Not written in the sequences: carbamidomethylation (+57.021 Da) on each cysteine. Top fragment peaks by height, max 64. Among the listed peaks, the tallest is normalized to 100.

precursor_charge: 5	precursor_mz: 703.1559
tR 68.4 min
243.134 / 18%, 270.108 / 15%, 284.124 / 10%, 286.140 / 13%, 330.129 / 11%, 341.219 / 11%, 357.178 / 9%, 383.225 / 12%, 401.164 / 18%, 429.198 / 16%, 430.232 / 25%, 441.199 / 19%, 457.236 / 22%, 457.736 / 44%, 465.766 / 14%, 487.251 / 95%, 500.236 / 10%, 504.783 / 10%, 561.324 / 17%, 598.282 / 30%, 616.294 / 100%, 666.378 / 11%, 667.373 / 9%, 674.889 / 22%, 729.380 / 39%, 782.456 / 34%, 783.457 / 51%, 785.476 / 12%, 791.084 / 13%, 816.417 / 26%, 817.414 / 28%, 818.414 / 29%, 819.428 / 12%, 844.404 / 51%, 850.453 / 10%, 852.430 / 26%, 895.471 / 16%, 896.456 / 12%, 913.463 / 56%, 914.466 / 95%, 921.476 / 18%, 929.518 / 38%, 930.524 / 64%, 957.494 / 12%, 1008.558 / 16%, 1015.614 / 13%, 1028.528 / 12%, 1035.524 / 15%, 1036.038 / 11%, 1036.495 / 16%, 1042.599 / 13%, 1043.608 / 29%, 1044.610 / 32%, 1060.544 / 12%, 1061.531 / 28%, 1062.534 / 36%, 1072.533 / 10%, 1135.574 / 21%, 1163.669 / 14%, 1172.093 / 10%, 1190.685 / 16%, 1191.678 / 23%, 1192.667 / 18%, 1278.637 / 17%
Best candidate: GEVDVDVPKLEGDLKGPHVDVSGPDIDIEGPEGK 90%
Elemental formula: C152H243N39O56
Error: +1.9 ppm
Share of listed intensity explained: 38%
Protein: Neuroblast differentiation-associated protein AHNAK (AHNAK, Q09666)
Location: 2402-2435
Precursor neutral mass: 3510.743 Da
Residues whose order the peaks leave open: G1-V3, D6-G23, E32-K34
Labelled peaks: GPD internal (270.108), EGP internal (284.124), b3 (286.140), DVD internal (330.129), b4 (401.164), VDVD internal (429.198), y4 (430.232), PDID internal (441.199), y5 (487.251), b5 (500.236), y6-H2O (598.282), y6 (616.294), y7 (729.380), b16-H2O++ (817.414), y8 (844.404), b25+++ (852.430), b9-H2O (921.476), y9 (957.494), b10-NH3 (1035.524), b31+++ (1060.544), y10 (1072.533), b23++ (1172.093), y25-NH3++ (1278.637)

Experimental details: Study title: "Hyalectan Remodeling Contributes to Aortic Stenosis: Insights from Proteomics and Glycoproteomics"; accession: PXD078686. The biological source of the sample is Homo sapiens. Leaflets washed, sequential 0.5 M NaCl then 4 M GuHCl extraction; deglycosylation with PNGase F in H2 18O, reduction, alkylation, trypsin digestion, C18 cleanup; nanoLC-MS/MS data-dependent acquisition on Q Exactive HF. Conditions of this sample: material: aortic valve leaflet; extract: 4 M guanidine hydrochloride extract (core matrisome), deglycosylated. Protease for the digest: trypsin. Setup: Q Exactive HF, HCD.